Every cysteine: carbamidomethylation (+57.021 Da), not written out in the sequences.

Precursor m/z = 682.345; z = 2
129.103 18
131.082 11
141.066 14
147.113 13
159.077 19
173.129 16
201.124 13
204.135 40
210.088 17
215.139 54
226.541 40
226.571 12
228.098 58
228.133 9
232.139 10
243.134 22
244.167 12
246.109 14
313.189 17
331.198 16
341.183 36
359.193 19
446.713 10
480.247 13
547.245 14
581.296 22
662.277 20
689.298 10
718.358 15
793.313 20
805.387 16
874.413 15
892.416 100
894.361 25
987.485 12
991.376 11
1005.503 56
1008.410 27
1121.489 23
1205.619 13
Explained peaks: 129.103: y1-H2O; 131.082: a2; 141.066: b2-H2O; 147.113: y1; 159.077: b2; 173.129: SL-CO internal; 201.124: SL internal; 204.135: y2; 228.098: b3-H2O; 246.109: b3; 331.198: a4; 341.183: b4-H2O; 359.193: b4; 446.713: y8 2+; 480.247: y4; 581.296: y5; 718.358: y6; 805.387: y7; 874.413: y8-H2O; 892.416: y8; 987.485: y9-H2O; 1005.503: y9; 1205.619: y11
Best match: GTSLISSHTFEGK - 0.99
Intensity explained: 62%
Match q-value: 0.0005
Source protein: Uncharacterized protein (FOMPIDRAFT_1023367, S8EDJ6)
Position in protein: 145-157
Precursor neutral mass: 1362.675 Da
Cleavage: one end was not made by the enzyme

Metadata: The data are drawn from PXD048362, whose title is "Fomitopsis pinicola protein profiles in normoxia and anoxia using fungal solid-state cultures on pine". Material from Fomitopsis pinicola was analysed. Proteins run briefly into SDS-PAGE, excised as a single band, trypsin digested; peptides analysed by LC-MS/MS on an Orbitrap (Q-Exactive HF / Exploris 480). Peptides were generated by digestion with trypsin. Instrument | Orbitrap Exploris 480.